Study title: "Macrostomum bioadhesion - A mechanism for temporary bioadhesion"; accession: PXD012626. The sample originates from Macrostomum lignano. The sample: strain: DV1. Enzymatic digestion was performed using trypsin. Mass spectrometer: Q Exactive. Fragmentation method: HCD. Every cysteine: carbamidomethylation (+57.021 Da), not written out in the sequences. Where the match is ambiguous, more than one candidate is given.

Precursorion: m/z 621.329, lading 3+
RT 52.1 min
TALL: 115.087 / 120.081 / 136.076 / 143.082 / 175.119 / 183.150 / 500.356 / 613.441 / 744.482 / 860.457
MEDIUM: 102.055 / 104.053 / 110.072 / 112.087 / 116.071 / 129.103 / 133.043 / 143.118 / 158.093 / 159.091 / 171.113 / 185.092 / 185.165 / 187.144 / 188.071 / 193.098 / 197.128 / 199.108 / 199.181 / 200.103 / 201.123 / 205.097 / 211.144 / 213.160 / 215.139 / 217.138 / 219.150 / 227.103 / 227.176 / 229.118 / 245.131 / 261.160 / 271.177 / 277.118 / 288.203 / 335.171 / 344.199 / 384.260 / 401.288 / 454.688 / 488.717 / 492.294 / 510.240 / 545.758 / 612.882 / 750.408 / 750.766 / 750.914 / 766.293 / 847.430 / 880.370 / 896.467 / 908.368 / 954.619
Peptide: AAGYCDRNPLMLVILR (confidence 99%)
Chemical formula: C81H136N24O22S2
Calculated monoisotopic mass: 1860.9702 Da
Intensity explained: 68%
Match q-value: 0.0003
Order taken from the database: C5-D6, R7-N8, P9-L10
Identified fragments: y1 = 175.119, y2 = 288.203, y3 = 401.288, y4 = 500.356, y5 = 613.441, y6 = 744.482, y8 = 954.619, y10^2 = 612.882, y12^2 = 750.408, y14^2 = 860.457, b2 = 143.082, b3 = 200.103, b8 = 908.368, b8^2 = 454.688, y1-17 = 158.093, y2-17 = 271.177, y3-17 = 384.260, a2 = 115.087, a8 = 880.370, int. PL-28 = 183.150, int. LV-28 = 185.165, int. IL-28 = 199.181, int. PL = 211.144, int. LV = 213.160, int. LM-28 = 217.138, int. IL = 227.176, int. LM = 245.131, int. MLV = 344.199, imm M = 104.053, imm R-17 = 112.087, imm C(cam) = 133.043, imm Y = 136.076, y12^2 isotope = 750.914